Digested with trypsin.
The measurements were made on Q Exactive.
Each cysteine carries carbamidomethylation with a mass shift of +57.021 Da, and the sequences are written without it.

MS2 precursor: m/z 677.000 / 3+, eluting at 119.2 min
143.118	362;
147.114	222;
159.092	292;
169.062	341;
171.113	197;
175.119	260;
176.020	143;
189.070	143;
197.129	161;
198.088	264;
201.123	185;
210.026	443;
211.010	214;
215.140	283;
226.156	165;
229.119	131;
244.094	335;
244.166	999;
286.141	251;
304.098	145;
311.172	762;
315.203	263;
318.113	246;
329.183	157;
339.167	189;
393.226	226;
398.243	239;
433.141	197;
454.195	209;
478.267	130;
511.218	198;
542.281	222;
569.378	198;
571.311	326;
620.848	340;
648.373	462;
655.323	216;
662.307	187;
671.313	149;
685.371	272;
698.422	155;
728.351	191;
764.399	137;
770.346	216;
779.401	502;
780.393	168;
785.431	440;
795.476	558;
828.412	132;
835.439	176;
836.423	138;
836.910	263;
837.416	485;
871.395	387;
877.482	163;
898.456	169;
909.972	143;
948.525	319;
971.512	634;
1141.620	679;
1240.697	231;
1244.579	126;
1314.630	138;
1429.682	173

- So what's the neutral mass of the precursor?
  It comes to 2027.978 Da, via (m/z − 1.00728) × 3.

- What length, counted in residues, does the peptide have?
  The peptide has 19 residues.

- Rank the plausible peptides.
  {"EGGLDGMEVGIWHGLYAPK": 0.99}

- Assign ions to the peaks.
  147.11 → y1
244.17 → y2
315.20 → y3
478.27 → y4
648.37 → y6
785.43 → y7
971.51 → y8
1141.62 → y10
571.31 → y10^2+
1240.70 → y11
620.85 → y11^2+
685.37 → y12^2+
779.40 → y14^2+
836.91 → y15^2+
244.09 → b3
1244.58 → b12
226.16 → y2-18
169.06 → b2-18
339.17 → b4-18
454.20 → b5-18
511.22 → b6-18
143.12 → int. GL-28
171.11 → int. GL
189.07 → int. GM
201.12 → int. LD-28
229.12 → int. LD
286.14 → int. GLD
304.10 → int. DGM
318.11 → int. GME
433.14 → int. DGME
159.09 → immonium W
837.42 → y15^2+ M+1